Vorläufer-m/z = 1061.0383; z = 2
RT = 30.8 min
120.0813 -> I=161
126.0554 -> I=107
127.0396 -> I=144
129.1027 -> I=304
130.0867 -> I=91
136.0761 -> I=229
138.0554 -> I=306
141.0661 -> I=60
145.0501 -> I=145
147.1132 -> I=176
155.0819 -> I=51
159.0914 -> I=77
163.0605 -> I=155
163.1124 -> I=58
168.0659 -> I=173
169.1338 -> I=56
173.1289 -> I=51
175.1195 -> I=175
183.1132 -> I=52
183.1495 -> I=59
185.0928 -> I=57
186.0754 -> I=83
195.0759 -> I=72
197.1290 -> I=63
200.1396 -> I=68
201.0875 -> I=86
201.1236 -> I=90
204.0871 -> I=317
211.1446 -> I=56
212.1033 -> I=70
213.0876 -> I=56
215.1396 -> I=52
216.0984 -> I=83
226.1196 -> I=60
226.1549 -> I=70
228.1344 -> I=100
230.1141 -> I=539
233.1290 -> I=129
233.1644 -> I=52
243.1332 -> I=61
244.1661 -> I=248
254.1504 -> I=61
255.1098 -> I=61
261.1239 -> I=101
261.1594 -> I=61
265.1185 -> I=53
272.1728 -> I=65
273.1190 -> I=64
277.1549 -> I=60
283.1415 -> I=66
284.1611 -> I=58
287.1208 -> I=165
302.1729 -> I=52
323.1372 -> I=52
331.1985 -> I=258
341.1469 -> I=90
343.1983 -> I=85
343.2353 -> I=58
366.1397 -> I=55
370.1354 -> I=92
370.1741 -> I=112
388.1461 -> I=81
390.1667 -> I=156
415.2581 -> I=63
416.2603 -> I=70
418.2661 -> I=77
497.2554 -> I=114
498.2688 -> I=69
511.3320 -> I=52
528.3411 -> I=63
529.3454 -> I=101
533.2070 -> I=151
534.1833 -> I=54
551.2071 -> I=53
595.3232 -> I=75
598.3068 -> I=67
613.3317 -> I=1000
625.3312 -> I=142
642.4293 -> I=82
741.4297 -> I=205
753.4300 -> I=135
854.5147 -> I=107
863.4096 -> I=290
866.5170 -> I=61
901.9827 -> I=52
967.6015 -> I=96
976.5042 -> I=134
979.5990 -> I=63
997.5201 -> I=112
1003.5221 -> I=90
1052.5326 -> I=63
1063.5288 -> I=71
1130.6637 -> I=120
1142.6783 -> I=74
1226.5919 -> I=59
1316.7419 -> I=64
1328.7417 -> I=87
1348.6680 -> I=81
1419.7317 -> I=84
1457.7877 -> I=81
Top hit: EAASLTSLADSVHLQTPLHM (confidence 0.80); or another sequence or form (confidence 0.20)
Observed mass: 2120.062 Da
Assignments:
y2: 287.1208
y4: 497.2554
y5: 598.3068
y8: 976.5042
y12: 1348.6680
b2: 201.0875
b4-H2O: 341.1469
precursor-NH3++: 1052.5326

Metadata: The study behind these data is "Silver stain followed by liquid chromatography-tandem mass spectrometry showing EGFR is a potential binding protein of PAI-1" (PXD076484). Material from Homo sapiens was analysed. Sample details: strain: Panc-1; material: pancreatic ductal adenocarcinoma cells; treatment: pull-down with bait Flag-PAI-1; extract: anti-Flag immunoprecipitate. The protease used was trypsin. Mass spectrometer: Q Exactive Plus. Fragmentation method: HCD.